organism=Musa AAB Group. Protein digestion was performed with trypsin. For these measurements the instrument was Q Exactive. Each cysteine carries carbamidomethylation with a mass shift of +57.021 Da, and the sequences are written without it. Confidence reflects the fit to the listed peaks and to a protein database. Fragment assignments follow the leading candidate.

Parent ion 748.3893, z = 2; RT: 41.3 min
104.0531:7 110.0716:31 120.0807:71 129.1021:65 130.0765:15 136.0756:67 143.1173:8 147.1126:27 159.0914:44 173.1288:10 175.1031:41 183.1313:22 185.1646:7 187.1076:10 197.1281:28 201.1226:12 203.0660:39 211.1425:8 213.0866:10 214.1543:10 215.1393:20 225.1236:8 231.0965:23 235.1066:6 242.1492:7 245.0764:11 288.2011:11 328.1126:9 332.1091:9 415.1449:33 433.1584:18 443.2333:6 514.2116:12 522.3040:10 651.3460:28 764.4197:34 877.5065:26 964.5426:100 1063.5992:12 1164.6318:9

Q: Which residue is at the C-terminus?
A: R = arginine.

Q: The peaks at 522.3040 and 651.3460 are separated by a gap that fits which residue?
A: They sit 129.0420 apart, and that matches glutamate (E) (residue mass 129.0426).

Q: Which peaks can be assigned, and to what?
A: 136.0756 [immonium Y], 173.1288 [int TV-CO], 187.1076 [int VS], 201.1226 [int TV], 203.0660 [b2+], 213.0866 [int ET-H2O], 231.0965 [int ET], 235.1066 [int AY], 245.0764 [int DE], 288.2011 [y2+], 332.1091 [b3+], 415.1449 [b4-H2O+], 433.1584 [b4+], 514.2116 [b5-H2O+], 522.3040 [y4+], 651.3460 [y5+], 764.4197 [y6+], 877.5065 [y7+], 964.5426 [y8+], 1063.5992 [y9+]

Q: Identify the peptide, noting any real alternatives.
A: SDETVSLIEAYLR
Chance of being right: 99%

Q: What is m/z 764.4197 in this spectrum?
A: The peak at m/z 764.4197 is assigned to y6+, which represents the last 6 residues (IEAYLR), charge 1+.

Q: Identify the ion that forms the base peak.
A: That's y8+ at m/z 964.5426, in other words the last 8 residues (SLIEAYLR), charge 1+.